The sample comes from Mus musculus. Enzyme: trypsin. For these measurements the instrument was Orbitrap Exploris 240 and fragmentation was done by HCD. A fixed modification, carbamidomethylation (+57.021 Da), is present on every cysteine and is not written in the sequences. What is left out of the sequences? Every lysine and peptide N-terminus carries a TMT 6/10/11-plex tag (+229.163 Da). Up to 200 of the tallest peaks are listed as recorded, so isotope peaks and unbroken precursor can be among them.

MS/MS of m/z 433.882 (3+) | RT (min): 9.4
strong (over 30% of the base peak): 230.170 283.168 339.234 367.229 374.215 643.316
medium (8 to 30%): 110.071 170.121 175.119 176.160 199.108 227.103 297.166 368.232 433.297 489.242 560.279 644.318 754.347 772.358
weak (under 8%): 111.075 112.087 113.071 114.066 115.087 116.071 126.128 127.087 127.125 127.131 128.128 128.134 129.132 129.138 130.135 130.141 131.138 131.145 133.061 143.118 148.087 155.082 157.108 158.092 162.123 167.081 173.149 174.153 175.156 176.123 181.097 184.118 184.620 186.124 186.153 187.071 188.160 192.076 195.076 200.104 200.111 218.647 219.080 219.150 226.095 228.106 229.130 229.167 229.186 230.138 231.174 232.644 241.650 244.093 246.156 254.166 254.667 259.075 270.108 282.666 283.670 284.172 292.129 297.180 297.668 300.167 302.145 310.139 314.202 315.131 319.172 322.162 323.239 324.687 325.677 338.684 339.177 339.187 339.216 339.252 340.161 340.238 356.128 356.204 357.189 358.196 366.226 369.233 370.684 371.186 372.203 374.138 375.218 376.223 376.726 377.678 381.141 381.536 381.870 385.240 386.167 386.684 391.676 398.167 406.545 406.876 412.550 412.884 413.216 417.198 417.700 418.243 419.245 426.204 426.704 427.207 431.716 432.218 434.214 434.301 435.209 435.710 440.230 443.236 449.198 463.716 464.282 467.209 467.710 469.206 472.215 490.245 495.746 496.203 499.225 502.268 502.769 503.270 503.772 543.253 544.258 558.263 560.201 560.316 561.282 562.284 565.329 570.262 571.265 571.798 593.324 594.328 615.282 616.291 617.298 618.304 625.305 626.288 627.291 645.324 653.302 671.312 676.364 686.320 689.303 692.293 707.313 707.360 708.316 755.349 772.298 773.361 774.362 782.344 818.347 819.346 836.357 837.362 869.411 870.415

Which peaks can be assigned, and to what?
175.119 (y1+), 246.156 (y2+), 374.215 (y3+), 489.242 (y4+), 560.279 (y5+), 707.313 (y6+), 836.357 (y7+), 467.209 (y8++), 367.229 (b1+), 184.118 (b1++), 464.282 (b2+), 232.644 (b2++), 593.324 (b3+), 297.166 (b3++), 370.684 (b4++), 463.716 (b6++), 157.108 (y1-H2O+), 158.092 (y1-NH3+), 229.130 (y2-NH3+), 356.204 (y3-H2O+), 357.189 (y3-NH3+), 472.215 (y4-NH3+), 543.253 (y5-NH3+), 643.316 (y6-CH4SO+), 689.303 (y6-H2O+), 772.358 (y7-CH4SO+), 818.347 (y7-H2O+), 869.411 (y8-CH4SO+), 435.209 (y8-CH4SO++), 676.364 (b4-CH4SO+), 339.234 (a1+), 565.329 (a3+), 412.550 (precursor-CH4SO+++), 187.071 (int(AD)), 199.108 (int(PE-CO)), 200.104 (int(QA)), 219.080 (int(M[+15.9949]A)), 227.103 (int(PE)), 244.093 (int(DQ)), 315.131 (int(ADQ)), 356.128 (int(PEM[+15.9949]-H2O)), 374.138 (int(PEM[+15.9949])), 386.167 (int(ADQA)), 560.201 (int(PEM[+15.9949]AD)), 110.071 (H immonium), 112.087 (R-NH3 immonium), 230.170 (cleaved tag), 126.128 (reporter ion), 127.125 (reporter ion), 127.131 (reporter ion), 128.128 (reporter ion), 128.134 (reporter ion), 129.132 (reporter ion), 129.138 (reporter ion), 130.135 (reporter ion), 130.141 (reporter ion), 131.138 (reporter ion), 131.145 (reporter ion), 111.075 (H immonium isotope), 176.123 (y1+ isotope), 184.620 (b1++ isotope), 200.111 (int(PE-CO) isotope), 228.106 (int(PE) isotope), 231.174 (cleaved tag isotope), 297.668 (b3++ isotope), 340.238 (a1+ isotope), 368.232 (b1+ isotope), 369.233 (b1+ 2nd isotope), 371.186 (b4++ isotope), 375.218 (y3+ isotope), 376.223 (y3+ 2nd isotope), 412.884 (precursor-CH4SO+++ isotope), 413.216 (precursor-CH4SO+++ 2nd isotope), 435.710 (y8-CH4SO++ isotope), 467.710 (y8++ isotope), 490.245 (y4+ isotope), 544.258 (y5-NH3+ isotope), 561.282 (y5+ isotope), 562.284 (y5+ 2nd isotope), 594.328 (b3+ isotope), 644.318 (y6-CH4SO+ isotope), 645.324 (y6-CH4SO+ 2nd isotope), 708.316 (y6+ isotope), 773.361 (y7-CH4SO+ isotope), 774.362 (y7-CH4SO+ 2nd isotope), 819.346 (y7-H2O+ isotope), 837.362 (y7+ isotope), 870.415 (y8-CH4SO+ isotope)

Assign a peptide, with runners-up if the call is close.
#1 HPEM[+15.9949]ADQAR - 99%

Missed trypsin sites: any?
No missed cleavages.

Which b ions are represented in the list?
b1, b2, b3, b4 and b6.